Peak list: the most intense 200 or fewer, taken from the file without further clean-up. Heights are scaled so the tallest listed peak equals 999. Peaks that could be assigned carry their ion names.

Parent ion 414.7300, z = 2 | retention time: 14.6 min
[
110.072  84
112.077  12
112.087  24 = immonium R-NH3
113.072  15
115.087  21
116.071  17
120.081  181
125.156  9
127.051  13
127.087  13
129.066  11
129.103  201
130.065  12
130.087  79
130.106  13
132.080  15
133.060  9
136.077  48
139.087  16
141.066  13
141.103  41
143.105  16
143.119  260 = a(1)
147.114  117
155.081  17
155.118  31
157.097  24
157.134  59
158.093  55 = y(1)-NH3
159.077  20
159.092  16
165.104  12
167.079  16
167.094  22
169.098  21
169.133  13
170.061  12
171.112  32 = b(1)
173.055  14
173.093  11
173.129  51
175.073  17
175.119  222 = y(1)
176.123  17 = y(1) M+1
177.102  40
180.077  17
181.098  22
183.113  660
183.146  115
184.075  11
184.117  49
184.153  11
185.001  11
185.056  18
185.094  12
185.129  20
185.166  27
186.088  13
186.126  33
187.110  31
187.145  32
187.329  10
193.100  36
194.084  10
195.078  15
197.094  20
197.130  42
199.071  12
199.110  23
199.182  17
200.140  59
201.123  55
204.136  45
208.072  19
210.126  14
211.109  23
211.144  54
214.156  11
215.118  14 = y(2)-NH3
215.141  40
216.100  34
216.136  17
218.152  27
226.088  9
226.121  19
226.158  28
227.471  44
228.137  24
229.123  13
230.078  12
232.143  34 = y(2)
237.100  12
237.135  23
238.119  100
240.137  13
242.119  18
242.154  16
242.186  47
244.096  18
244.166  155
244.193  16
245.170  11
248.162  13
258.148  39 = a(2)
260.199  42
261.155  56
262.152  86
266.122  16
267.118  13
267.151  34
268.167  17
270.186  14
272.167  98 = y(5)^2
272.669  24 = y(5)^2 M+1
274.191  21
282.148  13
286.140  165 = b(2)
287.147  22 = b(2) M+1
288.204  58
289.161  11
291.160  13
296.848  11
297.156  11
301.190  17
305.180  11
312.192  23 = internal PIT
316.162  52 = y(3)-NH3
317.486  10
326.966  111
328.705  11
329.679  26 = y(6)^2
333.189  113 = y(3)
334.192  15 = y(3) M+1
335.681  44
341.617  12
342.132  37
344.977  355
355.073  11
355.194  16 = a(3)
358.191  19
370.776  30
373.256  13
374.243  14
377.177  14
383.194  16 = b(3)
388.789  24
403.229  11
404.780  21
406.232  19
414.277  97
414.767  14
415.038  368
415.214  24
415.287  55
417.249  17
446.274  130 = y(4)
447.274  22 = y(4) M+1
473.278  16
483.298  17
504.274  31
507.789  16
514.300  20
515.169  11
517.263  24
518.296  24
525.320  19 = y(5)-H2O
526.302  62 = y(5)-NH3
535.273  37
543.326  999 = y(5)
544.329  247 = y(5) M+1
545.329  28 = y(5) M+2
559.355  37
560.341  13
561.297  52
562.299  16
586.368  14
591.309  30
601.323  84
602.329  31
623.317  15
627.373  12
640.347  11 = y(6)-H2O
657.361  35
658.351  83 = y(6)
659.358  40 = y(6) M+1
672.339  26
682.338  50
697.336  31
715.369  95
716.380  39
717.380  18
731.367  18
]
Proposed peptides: {"(cam)-LDPITGR": "55%", "LD(cam)PITGR": "35%", "something unlisted": "10%"}
Same sequence; the site is what is uncertain.
Taxon: Homo sapiens; Neutral mass: 827.445 Da

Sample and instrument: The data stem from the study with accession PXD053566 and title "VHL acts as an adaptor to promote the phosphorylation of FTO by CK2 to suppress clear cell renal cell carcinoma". The specimen is from Homo sapiens. The protein sample was treated with trypsin for digestion. Which instrument and fragmentation? Q Exactive HF and HCD.